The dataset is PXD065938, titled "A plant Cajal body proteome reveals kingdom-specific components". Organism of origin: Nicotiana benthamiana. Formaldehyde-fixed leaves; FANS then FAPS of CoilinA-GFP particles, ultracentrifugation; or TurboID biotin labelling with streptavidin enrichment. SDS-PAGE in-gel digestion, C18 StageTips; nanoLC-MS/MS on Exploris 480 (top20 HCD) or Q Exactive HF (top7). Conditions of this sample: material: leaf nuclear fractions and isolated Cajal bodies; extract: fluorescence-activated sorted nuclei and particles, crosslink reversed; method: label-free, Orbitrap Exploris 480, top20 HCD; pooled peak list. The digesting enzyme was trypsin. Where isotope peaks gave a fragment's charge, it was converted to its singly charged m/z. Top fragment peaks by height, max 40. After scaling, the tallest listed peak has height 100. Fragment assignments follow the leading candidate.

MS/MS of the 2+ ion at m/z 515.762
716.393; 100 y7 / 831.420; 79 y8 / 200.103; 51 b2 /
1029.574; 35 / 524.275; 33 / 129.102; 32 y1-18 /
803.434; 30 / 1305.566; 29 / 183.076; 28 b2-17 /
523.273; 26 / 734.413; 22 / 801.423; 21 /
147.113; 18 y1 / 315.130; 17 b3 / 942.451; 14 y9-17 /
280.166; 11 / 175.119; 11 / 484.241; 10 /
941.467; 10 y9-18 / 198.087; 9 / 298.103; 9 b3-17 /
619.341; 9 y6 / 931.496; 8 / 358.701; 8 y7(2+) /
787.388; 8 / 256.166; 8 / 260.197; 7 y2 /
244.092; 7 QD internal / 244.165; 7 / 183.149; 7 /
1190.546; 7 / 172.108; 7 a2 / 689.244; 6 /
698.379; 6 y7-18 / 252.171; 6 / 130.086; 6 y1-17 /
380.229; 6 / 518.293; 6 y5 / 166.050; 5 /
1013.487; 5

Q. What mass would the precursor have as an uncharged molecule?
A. In daltons, 1029.509, from (m/z − 1.00728) × 2.

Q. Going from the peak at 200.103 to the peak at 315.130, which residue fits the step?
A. Gap of 115.027 observed, consistent with residue mass 115.027 for aspartate (D).

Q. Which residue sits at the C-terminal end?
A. Lysine, K.

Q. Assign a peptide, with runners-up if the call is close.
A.
* AQDPTNGSLK: 0.99

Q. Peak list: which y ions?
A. y1, y2, y5, y6, y7 and y8.

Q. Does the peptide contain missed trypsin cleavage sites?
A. No site was missed.

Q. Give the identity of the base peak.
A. Peak at m/z 716.393, assigned y7: the last 7 residues (PTNGSLK), charge 1+.

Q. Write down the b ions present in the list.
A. b2 and b3.